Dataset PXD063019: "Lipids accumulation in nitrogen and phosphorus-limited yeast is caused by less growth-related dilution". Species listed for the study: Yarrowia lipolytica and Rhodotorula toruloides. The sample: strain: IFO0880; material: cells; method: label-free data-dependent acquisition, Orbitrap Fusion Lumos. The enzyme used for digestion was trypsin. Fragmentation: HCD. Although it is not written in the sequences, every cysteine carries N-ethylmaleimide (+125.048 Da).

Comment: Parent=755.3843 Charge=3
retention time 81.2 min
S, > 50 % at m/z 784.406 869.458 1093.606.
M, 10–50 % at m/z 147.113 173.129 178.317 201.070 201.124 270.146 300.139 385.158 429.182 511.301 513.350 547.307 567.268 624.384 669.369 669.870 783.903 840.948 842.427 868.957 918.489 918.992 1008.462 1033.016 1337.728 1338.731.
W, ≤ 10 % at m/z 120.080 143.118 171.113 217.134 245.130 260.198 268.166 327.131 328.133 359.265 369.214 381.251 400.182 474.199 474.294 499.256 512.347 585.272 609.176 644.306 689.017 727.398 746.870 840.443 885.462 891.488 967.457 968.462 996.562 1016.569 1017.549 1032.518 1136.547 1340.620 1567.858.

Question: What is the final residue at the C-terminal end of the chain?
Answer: K, that is, lysine.

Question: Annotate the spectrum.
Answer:
- y10, 1093.606
- y12++ isotope, 669.870
- b3, 429.182
- y10++, 547.307
- a2, 173.129
- y12++, 669.369
- y17++, 868.957
- y15++, 783.903
- y12 isotope, 1338.731
- y12, 1337.728
- b2, 201.124
- internal-CVG, 385.158
- y18++, 918.489
- y1, 147.113
- b5-H2O, 567.268
- y9, 996.562
- y16++, 840.443
- F immonium, 120.080
- y3, 359.265
- internal-GGDP, 327.131
- b5, 585.272
- y2, 260.198
- y4, 474.294
- y19++, 1032.518
- y14-NH3++, 746.870

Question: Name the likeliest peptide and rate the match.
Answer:
1. SLCVGIGGDPFPGSQHIDVLK [firm]

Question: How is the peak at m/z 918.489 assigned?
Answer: m/z 918.489 is due to y18++, that is, the last 18 residues (VGIGGDPFPGSQHIDVLK), charge 2+.

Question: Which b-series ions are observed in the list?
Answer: b2, b3 and b5.

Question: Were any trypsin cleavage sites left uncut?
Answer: No.